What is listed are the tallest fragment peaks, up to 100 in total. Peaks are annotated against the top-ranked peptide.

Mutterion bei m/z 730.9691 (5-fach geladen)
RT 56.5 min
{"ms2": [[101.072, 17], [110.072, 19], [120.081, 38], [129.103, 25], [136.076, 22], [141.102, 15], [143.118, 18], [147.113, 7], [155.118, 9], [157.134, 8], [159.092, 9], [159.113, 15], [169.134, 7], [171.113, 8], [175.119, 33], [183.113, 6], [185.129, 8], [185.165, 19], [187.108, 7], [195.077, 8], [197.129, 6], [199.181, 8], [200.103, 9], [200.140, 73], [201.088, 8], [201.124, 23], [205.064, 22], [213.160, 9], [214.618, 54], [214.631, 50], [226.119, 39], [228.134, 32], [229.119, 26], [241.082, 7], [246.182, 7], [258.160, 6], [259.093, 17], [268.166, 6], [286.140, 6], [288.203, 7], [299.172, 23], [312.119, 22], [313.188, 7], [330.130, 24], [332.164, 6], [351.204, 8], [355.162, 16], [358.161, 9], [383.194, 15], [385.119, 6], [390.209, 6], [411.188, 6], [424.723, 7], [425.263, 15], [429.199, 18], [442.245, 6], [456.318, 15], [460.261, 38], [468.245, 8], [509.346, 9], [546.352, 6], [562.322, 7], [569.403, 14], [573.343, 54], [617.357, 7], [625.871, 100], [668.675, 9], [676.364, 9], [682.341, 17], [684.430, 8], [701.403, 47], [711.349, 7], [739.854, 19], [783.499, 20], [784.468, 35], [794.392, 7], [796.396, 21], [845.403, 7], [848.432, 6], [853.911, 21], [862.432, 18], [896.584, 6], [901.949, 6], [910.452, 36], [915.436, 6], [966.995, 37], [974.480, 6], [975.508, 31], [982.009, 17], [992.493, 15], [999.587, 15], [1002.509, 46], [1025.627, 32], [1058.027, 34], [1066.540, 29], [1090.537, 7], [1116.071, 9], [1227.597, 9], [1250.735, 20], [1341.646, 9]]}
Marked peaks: 175.119 [y1 +R], 288.203 [y2 +L], 425.263 [y3 +H], 562.322 [y4 +H], 676.364 [y5 +N], 862.432 [y7 +GE], 975.508 [y8 +L], 1090.537 [y9 +D], 1227.597 [y10 +H], 1341.646 [y11 +N], 739.854 [y12(2+) +H], 796.396 [y13(2+) +L], 853.911 [y14(2+) +D], 910.452 [y15(2+) +I], 966.995 [y16(2+) +L], 1002.509 [y17(2+) +A], 668.675 [y17(3+)], 1066.540 [y18(2+) +Q], 1116.071 [y19(2+) +V], 460.261 [b4], 573.343 [b5 +I], 701.403 [b6 +Q], 351.204 [b6(2+)], 848.432 [b7 +M(+15.99)], 424.723 [b7(2+)], 992.493 [b9 +GS], 845.403 [y7-NH3], 1058.027 [y18-NH3(2+)], 442.245 [b4-H2O], 509.346 [b5-CH4SO], 974.480 [b9-H2O], 286.140 [internal DLG], 299.172 [internal AVQ], 312.119 [internal EEA-H2O], 313.188 [internal QAL], 330.130 [internal EEA], 332.164 [internal M(+15.99)AL], 358.161 [internal VEE], 429.199 [internal VEEA], 101.072 [Imm-Q], 110.072 [Imm-H]
Likeliest peptide: KM(+15.99)ALIQM(+15.99)GSVEEAVQALIDLHNHDLGENHHLR
Posterior probability: 99%
Modifications: oxidation on M2 and oxidation on M7
Monoisotopic mass: 3649.8093 Da
Explained intensity: 43%
Bonds covered: 23 of 31
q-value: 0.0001
From protein: Polypyrimidine tract-binding protein 1 (PTBP1, P26599)
Organism: Homo sapiens
Observed mass: 3649.809 Da
Order not fixed by the main ion series: K1-L4, G8-S9, V10-A13, G26-E27

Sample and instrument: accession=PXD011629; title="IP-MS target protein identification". Recorded for this sample: material: SDS-PAGE gel band of immunoprecipitate; treatment: immunoprecipitation with monoclonal antibody; extract: antibody pull-down, in-gel digest. The digesting enzyme was trypsin. Fragmentation was carried out by HCD.